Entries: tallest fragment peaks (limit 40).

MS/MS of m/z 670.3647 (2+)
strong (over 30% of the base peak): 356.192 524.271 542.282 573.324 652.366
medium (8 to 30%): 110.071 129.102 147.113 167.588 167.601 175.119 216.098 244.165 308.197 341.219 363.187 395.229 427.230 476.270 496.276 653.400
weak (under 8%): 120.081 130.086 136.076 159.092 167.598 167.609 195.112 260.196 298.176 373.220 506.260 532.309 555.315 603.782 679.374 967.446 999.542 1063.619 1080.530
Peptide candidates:
1. GSTDLDHIQIIK: 90%
PTMs: none
Calculated mass: 1338.7143 Da
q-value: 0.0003
Protein match: CCT-beta (A0A0F7STE9)
Protein's organism: Phaffia rhodozyma
Neutral mass: 1338.715 Da
Residues whose order the peaks leave open: G1-Q9
Assigned peaks: 110.07 is Imm-H | 129.10 is y_1-H2O | 130.09 is y_1-NH3 | 147.11 is y_1 | 260.20 is y_2 | 967.45 is b_9 | 1080.53 is b_10

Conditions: Species of origin: Phaffia rhodozyma. The study asks how the E3 ubiquitin ligase PTR1 regulates carotenoid, sterol and lipid metabolism in the astaxanthin-producing yeast Xanthophyllomyces dendrorhous. Ubiquitinated peptides from wild-type strain CBS 6938 cells were compared with those from a PTR1-disrupted mutant. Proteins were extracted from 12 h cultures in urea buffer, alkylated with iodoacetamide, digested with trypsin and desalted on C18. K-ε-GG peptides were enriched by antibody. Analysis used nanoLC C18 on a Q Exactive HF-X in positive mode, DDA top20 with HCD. Conditions of this sample: strain: CBS 6938; material: cells; time: 12 h culture; extract: K-ε-GG ubiquitin remnant peptide enrichment. Digestion enzyme: trypsin. The instrument was Q Exactive HF-X, and the fragmentation method was HCD.